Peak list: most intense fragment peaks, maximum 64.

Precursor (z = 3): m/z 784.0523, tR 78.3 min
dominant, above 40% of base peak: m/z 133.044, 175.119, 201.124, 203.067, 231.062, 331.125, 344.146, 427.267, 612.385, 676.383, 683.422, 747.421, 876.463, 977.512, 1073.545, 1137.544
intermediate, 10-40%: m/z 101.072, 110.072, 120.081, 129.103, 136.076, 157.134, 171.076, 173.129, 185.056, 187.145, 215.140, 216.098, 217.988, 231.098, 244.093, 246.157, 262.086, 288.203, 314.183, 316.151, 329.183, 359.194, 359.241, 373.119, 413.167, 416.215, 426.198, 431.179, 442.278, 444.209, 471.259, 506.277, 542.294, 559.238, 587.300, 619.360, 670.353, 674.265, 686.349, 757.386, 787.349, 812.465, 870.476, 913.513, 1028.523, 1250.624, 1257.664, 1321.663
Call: DDLSGADIK[+114.0429]AIC[+57.0215]TEAGLM[+15.9949]ALR
Estimated confidence: 99%
Elemental formula: C96H164N28O36S2 | Error: +2.0 ppm | Matched intensity: 78% | Cleavages seen: 18 of 20 | Source protein: 26S proteasome regulatory subunit 4 (PSMC1, P62191) | Measured neutral mass: 2349.135 Da
Fragment matches:
mz,ion
175.119,y1
288.203,y2
359.241,y3
506.277,y4
619.360,y5
676.383,y6
747.421,y7
876.463,y8
977.512,y9
1137.544,y10
1250.624,y11
1321.663,y12
231.062,b2
344.146,b3
431.179,b4
559.238,b6
674.265,b7
787.349,b8
442.278,y4-CH4SO
612.385,y6-CH4SO
683.422,y7-CH4SO
812.465,y8-CH4SO
913.513,y9-CH4SO
1073.545,y10-CH4SO
1257.664,y12-CH4SO
413.167,b4-H2O
203.067,a2
316.151,a3
173.129,int(LS-CO)
201.124,int(LS)
216.098,int(SGA)
231.098,int(TE)
244.093,int(GAD)
262.086,int(C[+57.0215]T)
314.183,int(K[+114.0429]A)
329.183,int(LSGA)
331.125,int(SGAD)
427.267,int(IK[+114.0429]A)
471.259,int(DIK[+114.0429])
542.294,int(ADIK[+114.0429])
587.300,int(K[+114.0429]AIC[+57.0215])
133.044,C(cam) immonium

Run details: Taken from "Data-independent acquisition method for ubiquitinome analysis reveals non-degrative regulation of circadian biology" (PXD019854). This sample is of Homo sapiens origin. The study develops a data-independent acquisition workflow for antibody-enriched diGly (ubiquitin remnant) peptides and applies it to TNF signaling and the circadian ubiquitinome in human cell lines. Sample conditions: strain: U2OS; material: cells; treatment: MG132 (proteasome inhibitor); dose: 10 µM; time: 4 h; medium: DMEM with 10% fetal bovine serum; extract: diGly (K-ε-GG) antibody enrichment; fraction: pool P2. Cleaved with trypsin. Mass spectrometer: Q Exactive. Fragmentation method: HCD.